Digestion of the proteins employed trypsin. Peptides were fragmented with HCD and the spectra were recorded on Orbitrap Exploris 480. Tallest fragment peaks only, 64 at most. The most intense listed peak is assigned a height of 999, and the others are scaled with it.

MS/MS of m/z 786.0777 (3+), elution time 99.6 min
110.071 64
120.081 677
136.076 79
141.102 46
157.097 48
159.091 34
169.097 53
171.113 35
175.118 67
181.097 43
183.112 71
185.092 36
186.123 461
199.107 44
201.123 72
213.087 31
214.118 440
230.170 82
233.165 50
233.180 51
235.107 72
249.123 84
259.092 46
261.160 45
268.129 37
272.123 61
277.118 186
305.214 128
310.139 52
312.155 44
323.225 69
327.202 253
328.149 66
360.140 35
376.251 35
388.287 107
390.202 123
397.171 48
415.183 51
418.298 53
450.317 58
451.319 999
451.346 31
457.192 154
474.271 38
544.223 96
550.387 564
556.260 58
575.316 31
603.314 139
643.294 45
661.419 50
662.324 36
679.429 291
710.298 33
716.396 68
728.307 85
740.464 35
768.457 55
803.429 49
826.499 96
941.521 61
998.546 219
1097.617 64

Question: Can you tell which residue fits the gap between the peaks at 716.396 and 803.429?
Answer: Here the gap is 87.033, a match for serine (S) with its residue mass of 87.032.

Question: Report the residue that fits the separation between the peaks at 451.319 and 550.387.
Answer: The separation is 99.068, consistent with valine (V) at residue mass 99.068.

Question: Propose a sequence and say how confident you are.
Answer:
  NVIFEISPTEEVGDFEVK[+304.2071] [firm]

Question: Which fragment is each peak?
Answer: imm. F = 120.081 | int. VG = 157.097 | int. PT-CO = 171.113 | int. PT-H2O = 181.097 | int. IS-H2O = 183.112 | int. SP = 185.092 | a2 = 186.123 | int. PT = 199.107 | int. IS = 201.123 | b2 = 214.118 | int. IF-CO = 233.165 | int. FE-CO = 249.123 | int. EE = 259.092 | int. IF = 261.160 | int. VGD = 272.123 | int. FE = 277.118 | whole tag = 305.214 | int. PTE-H2O = 310.139 | b3 = 327.202 | int. PTE = 328.149 | int. TEE = 360.140 | int. IFE = 390.202 | int. SPTE = 415.183 | y1 = 451.319 | int. PTEE = 457.192 | b4 = 474.271 | y2 = 550.387 | int. PTEEV = 556.260 | a5 = 575.316 | b5 = 603.314 | y3-H2O = 661.419 | y3 = 679.429 | b6 = 716.396 | b7 = 803.429 | y4 = 826.499 | y5 = 941.521 | y6 = 998.546 | y7 = 1097.617